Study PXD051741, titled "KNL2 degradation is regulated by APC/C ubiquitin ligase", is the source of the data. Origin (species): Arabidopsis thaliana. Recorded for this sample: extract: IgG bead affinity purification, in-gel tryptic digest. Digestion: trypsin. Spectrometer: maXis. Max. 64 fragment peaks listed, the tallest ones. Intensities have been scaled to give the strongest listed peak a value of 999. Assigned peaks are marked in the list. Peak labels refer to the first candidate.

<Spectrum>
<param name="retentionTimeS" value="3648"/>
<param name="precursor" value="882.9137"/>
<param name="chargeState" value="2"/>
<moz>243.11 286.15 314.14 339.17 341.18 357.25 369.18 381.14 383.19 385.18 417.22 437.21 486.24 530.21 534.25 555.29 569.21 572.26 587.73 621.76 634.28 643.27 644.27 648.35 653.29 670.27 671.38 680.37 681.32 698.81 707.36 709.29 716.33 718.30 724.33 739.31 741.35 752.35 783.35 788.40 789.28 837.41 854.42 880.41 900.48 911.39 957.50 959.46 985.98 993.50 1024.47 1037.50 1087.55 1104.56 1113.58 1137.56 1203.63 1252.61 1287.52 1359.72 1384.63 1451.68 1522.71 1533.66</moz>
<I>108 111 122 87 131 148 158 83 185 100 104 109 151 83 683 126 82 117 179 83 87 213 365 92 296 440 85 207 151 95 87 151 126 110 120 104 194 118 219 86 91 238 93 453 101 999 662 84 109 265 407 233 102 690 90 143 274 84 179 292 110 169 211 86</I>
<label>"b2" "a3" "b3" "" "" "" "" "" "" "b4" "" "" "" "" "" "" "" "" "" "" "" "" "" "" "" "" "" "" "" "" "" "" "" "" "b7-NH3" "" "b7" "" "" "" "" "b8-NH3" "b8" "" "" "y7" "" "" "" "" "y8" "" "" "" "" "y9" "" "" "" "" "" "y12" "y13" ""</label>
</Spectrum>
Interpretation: NQAAENLLPDFDFDR
Confidence: high
Mods: none; Formula: C77H113N21O27; Matched intensity: 24%; Cleavages seen: 6 of 14; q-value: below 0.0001; Order taken from the database: N1-Q2, E5-N6, P9-R15